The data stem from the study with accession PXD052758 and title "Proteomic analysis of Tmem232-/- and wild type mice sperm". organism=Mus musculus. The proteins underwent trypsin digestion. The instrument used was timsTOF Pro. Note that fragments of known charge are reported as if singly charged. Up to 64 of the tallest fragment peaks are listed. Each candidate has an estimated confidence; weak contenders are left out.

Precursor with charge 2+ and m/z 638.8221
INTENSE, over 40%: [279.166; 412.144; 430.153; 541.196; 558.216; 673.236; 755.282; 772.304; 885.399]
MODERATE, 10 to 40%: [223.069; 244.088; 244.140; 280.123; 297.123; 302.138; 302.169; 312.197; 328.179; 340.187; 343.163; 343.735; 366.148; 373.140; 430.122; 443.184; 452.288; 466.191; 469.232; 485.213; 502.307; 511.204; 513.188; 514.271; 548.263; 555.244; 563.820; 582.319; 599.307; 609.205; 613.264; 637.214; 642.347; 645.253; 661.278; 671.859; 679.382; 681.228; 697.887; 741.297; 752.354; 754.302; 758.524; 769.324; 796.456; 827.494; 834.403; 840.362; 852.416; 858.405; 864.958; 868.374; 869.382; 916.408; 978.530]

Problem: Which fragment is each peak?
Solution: {"279.166": "y2", "244.088": "b2", "373.140": "b3", "430.153": "b4", "558.216": "b5", "673.236": "b6", "772.304": "b7", "885.399": "b8", "412.144": "b4-18", "541.196": "b5-17", "754.302": "b7-18", "755.282": "b7-17", "868.374": "b8-17", "443.184": "internal-QEGQ"}

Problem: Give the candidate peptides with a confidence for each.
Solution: {"DQEGQDVLLFI": "confident"}

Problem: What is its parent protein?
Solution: ATP synthase F(1) complex catalytic subunit beta, mitochondrial (Atp5f1b, P56480), residues 295 to 305.

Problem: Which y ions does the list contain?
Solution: y2.